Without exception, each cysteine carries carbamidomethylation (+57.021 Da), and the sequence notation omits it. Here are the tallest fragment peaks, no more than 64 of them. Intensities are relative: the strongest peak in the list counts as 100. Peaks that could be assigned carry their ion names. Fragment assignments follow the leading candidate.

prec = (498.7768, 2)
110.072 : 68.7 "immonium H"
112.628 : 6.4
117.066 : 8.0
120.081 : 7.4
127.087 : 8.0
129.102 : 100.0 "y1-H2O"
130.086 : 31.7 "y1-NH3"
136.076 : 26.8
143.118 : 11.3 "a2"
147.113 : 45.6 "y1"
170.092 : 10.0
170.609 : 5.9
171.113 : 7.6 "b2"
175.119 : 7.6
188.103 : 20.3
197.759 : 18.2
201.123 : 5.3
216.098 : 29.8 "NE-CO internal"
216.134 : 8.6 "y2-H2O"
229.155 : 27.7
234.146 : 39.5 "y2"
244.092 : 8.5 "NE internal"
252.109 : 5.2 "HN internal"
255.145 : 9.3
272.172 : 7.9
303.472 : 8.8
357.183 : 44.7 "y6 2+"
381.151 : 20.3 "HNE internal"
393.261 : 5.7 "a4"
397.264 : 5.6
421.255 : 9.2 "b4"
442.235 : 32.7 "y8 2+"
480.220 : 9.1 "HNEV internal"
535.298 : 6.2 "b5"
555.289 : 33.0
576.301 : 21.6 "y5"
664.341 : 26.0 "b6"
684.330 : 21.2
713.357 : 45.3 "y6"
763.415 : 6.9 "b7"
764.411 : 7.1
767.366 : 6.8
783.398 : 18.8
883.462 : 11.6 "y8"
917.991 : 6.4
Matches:
1. LGIHNEVSK - 99%
Mods: none | Explained intensity: 68% | Species: Homo sapiens | Observed mass: 995.539 Da | Specificity: one end was not made by the enzyme | Order taken from the database: none

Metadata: Sample from Homo sapiens. Conditions of this sample: material: sputum. The protease used was trypsin. The spectra were recorded on Q Exactive HF.